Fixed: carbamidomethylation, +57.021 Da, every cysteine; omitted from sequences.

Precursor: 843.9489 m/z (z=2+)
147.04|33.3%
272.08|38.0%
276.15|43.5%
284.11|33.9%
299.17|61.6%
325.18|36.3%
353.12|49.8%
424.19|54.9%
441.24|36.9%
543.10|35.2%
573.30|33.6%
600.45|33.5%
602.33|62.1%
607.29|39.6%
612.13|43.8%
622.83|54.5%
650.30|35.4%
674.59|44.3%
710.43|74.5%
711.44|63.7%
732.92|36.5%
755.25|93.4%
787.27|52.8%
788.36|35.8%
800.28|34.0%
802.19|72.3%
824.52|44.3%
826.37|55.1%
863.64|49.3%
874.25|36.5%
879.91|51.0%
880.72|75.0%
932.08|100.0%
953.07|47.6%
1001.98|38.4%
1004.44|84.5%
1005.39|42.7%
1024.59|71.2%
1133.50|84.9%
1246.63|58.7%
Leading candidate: AALNAIESESVNVLEK - 0.90
Formula: C72H123N19O27; Precursor mass error: -0.2 ppm; Matched intensity: 27%; Backbone bonds with an ion: 6 of 15; Protein: TPR repeat (Tery_3364, Q10Z58); Neutral mass: 1685.883 Da; Order not fixed by the main ion series: A1-A5, S8-V11, N12-L14
Marked peaks: {"y1": 147.04, "y2": 276.15, "y5": 602.33, "y9": 1004.44, "y10": 1133.50, "y11": 1246.63, "b5": 441.24, "b4-NH3": 353.12, "b5-NH3": 424.19, "y9 13C": 1005.39}

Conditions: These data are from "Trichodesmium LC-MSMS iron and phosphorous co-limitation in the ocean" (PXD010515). Sample: Trichodesmium erythraeum IMS101. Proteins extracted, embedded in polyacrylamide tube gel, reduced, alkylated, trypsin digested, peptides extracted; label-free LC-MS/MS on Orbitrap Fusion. Recorded for this sample: strain: IMS101. Peptides were produced with trypsin as the protease. Acquired on Orbitrap Fusion. Low-resolution MS/MS; allow 0.5 m/z on fragment masses.